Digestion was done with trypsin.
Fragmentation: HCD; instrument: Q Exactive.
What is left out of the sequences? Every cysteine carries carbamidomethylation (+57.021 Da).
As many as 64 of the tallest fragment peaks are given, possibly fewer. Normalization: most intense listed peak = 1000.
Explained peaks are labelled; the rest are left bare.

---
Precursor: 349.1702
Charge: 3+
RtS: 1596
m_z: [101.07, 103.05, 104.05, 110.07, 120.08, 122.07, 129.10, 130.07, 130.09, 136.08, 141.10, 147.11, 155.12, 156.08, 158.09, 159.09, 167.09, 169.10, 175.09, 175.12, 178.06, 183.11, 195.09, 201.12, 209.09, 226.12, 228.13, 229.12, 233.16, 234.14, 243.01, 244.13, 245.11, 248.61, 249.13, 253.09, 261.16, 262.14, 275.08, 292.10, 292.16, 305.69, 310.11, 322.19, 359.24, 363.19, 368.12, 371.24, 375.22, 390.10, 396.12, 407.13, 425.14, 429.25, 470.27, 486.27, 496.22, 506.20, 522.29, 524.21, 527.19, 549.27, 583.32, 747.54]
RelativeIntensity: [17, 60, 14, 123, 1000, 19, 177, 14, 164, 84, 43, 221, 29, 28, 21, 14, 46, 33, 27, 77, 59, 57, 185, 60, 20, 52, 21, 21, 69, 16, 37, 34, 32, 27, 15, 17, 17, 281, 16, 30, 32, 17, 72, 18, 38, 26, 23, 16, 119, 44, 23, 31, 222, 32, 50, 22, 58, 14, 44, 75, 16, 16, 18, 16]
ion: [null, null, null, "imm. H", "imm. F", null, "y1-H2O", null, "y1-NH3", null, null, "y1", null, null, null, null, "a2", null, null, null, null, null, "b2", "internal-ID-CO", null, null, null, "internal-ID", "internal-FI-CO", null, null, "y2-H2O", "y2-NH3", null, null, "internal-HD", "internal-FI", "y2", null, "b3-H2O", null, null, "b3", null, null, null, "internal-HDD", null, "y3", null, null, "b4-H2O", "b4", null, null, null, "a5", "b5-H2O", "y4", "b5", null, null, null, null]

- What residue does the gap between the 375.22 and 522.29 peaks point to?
  The observed gap, 147.07, agrees with the residue mass of phenylalanine (F), 147.07.

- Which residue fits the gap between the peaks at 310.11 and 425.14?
  The gap amounts to 115.03; the matching residue is aspartate (D) at residue mass 115.03.

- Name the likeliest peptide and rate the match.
  GHDDVFIDK
Confidence: 0.99

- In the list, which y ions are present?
  y1, y2, y3 and y4.

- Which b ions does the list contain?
  b2, b3, b4 and b5.

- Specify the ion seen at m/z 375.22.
  The ion observed at m/z 375.22 is y3. It represents the last 3 residues (IDK), charge 1+.

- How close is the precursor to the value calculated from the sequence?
  The calculated m/z is 349.1698, so the error is +1.1 ppm.